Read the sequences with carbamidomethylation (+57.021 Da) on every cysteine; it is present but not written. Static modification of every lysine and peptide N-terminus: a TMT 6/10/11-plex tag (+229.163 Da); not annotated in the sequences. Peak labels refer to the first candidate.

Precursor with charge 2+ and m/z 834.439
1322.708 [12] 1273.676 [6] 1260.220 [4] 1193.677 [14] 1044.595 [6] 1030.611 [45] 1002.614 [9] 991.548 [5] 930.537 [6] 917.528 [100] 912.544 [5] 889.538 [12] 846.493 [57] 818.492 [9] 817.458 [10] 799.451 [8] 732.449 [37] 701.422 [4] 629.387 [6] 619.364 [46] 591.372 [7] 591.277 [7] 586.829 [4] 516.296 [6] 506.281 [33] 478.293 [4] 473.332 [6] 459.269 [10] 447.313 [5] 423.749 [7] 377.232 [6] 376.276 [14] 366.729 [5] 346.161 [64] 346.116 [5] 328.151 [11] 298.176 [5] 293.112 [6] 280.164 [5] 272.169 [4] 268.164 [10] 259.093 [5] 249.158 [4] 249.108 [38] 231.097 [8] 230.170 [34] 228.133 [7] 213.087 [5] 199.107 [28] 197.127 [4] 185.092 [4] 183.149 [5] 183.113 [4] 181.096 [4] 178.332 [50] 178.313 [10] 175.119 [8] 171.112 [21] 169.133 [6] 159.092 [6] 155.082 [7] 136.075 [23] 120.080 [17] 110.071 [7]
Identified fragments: 249.108 (y2) | 346.161 (y3) | 506.281 (b2) | 619.364 (b3) | 732.449 (b4) | 846.493 (b5) | 917.528 (b6) | 1030.611 (b7) | 1193.677 (b8) | 1322.708 (b9) | 231.097 (y2-H2O) | 328.151 (y3-H2O) | 591.372 (a3) | 818.492 (a5) | 889.538 (a6) | 1002.614 (a7) | 171.112 (internal PT-CO) | 181.096 (internal PT-H2O) | 199.107 (internal PT) | 228.133 (internal IN) | 293.112 (internal YE) | 120.080 (imm. F) | 136.075 (imm. Y) | 230.170 (tag ion)
Suggested sequence: FEIINAIYEPTE
How sure: very strong
Next best: nothing close
Intensity explained: 69%
Bond coverage: 9 of 11
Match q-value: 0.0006
Protein: Nucleosome assembly protein 1-like 1 (NAP1L1, P55209)
Position in protein: 118-129
Organism: Homo sapiens
Specificity: one end was not made by the enzyme
Residues the ladder does not order: F1-E2, T11-E12

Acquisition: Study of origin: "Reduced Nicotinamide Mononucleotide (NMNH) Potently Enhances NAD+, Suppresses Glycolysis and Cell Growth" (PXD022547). Derived from Homo sapiens. Recorded for this sample: material: cultured cells. enzyme=trypsin. The mass spectrometer used was Orbitrap Fusion Lumos, with HCD as the fragmentation method.